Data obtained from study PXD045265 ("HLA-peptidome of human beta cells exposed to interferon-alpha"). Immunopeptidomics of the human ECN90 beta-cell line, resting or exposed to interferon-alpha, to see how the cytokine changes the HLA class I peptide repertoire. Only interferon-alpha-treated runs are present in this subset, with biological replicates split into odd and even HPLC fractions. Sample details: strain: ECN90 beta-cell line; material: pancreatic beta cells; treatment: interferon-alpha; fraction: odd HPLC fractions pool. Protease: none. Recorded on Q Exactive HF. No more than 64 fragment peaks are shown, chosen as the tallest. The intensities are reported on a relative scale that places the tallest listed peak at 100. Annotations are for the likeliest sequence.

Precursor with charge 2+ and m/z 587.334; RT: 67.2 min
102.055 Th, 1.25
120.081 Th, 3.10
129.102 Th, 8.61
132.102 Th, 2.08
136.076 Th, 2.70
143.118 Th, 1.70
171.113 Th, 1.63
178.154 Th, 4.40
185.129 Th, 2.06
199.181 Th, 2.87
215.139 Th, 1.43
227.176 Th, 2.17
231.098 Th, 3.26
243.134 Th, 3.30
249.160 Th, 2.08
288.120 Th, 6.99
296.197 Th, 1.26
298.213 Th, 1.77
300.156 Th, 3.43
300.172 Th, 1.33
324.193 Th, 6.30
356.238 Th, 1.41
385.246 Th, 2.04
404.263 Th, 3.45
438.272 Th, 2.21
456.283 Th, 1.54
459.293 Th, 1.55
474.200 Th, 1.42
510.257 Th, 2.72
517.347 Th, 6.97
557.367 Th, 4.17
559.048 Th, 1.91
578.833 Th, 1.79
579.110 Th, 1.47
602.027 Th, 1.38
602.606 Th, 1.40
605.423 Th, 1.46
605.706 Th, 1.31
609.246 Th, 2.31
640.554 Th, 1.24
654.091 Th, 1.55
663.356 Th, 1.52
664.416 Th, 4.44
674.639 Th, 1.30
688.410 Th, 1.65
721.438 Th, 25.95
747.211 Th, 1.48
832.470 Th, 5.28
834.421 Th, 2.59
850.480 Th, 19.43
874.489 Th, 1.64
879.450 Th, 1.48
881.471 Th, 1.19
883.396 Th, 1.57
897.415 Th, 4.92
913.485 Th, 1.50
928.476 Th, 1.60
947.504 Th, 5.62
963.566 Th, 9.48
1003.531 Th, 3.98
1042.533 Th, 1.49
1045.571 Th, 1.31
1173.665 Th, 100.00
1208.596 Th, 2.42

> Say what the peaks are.
y3: 404.263
y4: 517.347
y5: 664.416
y6: 721.438
y7: 850.480
y8: 963.566
b3: 324.193
b5: 510.257
y1-H2O: 129.102
y7-H2O: 832.470
a3: 296.197
parent: 1173.665
int LEG: 300.156
Imm-E: 102.055
Imm-F: 120.081

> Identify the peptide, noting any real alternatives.
(-17.03)-QVLEGFITRK (0.99)

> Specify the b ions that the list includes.
b3 and b5.